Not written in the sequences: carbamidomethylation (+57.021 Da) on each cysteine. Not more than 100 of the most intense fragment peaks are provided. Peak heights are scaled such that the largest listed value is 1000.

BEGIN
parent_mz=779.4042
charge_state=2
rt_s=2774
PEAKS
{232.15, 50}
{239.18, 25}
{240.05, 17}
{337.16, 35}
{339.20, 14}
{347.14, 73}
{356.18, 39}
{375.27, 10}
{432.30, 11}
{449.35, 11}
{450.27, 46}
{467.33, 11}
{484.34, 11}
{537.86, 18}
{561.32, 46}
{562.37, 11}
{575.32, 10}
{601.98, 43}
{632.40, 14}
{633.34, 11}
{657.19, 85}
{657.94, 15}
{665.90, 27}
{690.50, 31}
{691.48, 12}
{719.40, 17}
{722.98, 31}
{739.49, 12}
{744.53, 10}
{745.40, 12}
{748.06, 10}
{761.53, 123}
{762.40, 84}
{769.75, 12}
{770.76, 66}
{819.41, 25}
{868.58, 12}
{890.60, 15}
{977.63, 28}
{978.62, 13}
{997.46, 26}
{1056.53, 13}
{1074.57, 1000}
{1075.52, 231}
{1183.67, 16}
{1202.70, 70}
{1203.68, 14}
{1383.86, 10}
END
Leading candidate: LNQKPSAEEWSIR
Confidence: 99%
Modified residues: none | Calculated mass: 1556.7947 Da | Explained intensity: 69% | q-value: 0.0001 | From protein: Uncharacterized protein YuaE (yuaE, O32078) | Protein positions: 23-35 | Species: Bacillus subtilis | Observed mass: 1556.794 Da
Peak identities: b(3) (356.18) | y(4) (561.32) | y(4) isotope (562.37) | y(10)++ (601.98) | y(11)-H2O++ (657.19) | y(11)++ (665.90) | y(5) (690.50) | y(5) isotope (691.48) | y(12)++ (722.98) | y(6) (819.41) | y(8) (977.63) | y(8) isotope (978.62) | b(9) (997.46) | y(9) (1074.57) | y(9) isotope (1075.52) | y(10) (1202.70) | y(10) isotope (1203.68)

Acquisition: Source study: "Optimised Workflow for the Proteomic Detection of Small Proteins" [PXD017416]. The sample comes from Bacillus subtilis subsp. subtilis str. 168. The digest was prepared with trypsin. The data were collected using CID fragmentation. MS2 resolution: low (0.5 m/z tolerance).